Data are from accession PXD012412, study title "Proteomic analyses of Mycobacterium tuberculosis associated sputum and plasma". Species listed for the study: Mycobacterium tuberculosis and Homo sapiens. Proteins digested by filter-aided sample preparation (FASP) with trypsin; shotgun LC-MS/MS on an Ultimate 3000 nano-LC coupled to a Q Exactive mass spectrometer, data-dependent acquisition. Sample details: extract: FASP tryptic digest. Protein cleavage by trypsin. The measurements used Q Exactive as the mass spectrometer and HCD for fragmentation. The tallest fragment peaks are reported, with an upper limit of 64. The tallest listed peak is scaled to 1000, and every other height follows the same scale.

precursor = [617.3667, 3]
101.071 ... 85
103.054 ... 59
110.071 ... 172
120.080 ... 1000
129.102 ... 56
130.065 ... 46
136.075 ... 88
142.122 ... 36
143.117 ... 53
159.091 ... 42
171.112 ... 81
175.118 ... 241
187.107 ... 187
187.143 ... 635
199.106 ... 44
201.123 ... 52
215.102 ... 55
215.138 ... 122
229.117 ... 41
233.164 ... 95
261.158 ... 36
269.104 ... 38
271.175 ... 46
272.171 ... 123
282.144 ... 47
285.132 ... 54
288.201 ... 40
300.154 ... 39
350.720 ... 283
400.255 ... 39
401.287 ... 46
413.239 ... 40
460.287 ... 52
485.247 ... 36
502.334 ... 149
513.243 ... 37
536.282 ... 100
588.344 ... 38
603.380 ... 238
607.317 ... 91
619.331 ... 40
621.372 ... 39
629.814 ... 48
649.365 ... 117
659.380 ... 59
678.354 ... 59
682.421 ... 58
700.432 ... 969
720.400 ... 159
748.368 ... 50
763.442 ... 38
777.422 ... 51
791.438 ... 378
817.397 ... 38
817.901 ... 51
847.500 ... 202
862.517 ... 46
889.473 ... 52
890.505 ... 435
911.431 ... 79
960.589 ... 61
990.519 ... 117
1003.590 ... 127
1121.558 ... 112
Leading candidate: LAVDHLAAVLFPTTLIR (prob. 99%)
Modifications: none | Precursor mass error: -2.3 ppm | Cleavages seen: 12 of 16 | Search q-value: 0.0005 | Source protein: Protein LEG1 homolog (LEG1, Q6P5S2) | Protein positions: 242-258 | Residues the ladder does not order: L1-H5
Matched peaks: y1+ at 175.12 | y2+ at 288.20 | y3+ at 401.29 | y4+ at 502.33 | y5+ at 603.38 | y6+ at 700.43 | y6++ at 350.72 | y7+ at 847.50 | y8+ at 960.59 | b5+ at 536.28 | b6+ at 649.37 | b7+ at 720.40 | b8+ at 791.44 | b9+ at 890.51 | b10+ at 1003.59 | y2-NH3+ at 271.18 | y6-H2O+ at 682.42 | a6+ at 621.37 | a8+ at 763.44 | a9+ at 862.52 | int. AV-CO at 143.12 | int. AV at 171.11 | int. VD-CO at 187.11 | int. TL-CO at 187.14 | int. PT at 199.11 | int. VD at 215.10 | int. TL at 215.14 | int. LF-CO at 233.16 | int. LF at 261.16 | int. PTT-H2O at 282.14 | int. PTT at 300.15 | int. PTTL at 413.24 | immonium H at 110.07 | immonium F at 120.08